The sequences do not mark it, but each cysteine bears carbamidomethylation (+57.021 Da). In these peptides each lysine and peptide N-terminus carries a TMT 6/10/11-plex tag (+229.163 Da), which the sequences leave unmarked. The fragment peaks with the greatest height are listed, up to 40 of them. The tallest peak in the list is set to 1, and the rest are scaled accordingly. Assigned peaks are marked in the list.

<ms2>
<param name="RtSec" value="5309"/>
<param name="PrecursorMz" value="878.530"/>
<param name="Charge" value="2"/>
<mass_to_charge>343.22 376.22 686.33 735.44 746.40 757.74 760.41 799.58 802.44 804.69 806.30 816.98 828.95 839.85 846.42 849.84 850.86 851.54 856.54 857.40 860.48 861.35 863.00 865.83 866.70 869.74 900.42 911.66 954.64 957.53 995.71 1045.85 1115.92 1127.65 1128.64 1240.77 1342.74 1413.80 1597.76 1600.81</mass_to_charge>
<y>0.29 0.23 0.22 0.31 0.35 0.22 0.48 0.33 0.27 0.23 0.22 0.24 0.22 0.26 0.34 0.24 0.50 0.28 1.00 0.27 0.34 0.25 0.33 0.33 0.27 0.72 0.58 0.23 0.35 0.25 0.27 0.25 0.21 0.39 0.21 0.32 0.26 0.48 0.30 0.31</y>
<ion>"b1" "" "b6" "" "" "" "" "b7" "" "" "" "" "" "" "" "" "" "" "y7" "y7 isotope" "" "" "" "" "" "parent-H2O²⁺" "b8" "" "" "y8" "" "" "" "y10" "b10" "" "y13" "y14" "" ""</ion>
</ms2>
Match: IAGGTGITPMLQVIR
How sure: very high, 99%
Modifications: only the fixed ones
Molecular formula: C75[13C]4H139N20[15N]O21S
Calculated monoisotopic mass: 1755.0280 Da
Explained intensity: 38%
Backbone bonds with an ion: 7 of 14
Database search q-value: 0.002
Protein match: NADH-cytochrome b5 reductase 3 (CYB5R3, P00387)
Position in protein: 178-192
Observed mass: 1755.045 Da
Cleavage: one end was not made by the enzyme

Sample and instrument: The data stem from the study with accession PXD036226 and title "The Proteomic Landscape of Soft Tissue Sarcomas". The specimen is from Homo sapiens. Conditions of this sample: material: formalin-fixed paraffin-embedded tumour tissue; clinical group: soft tissue sarcoma; mixed: 10 sarcoma patient samples plus pooled reference; fraction: high-pH fraction 04. The protein sample was treated with trypsin for digestion. The peptide ions were fragmented by CID; the mass spectrometer was Orbitrap Fusion Lumos. Fragment tolerance: 0.5 m/z.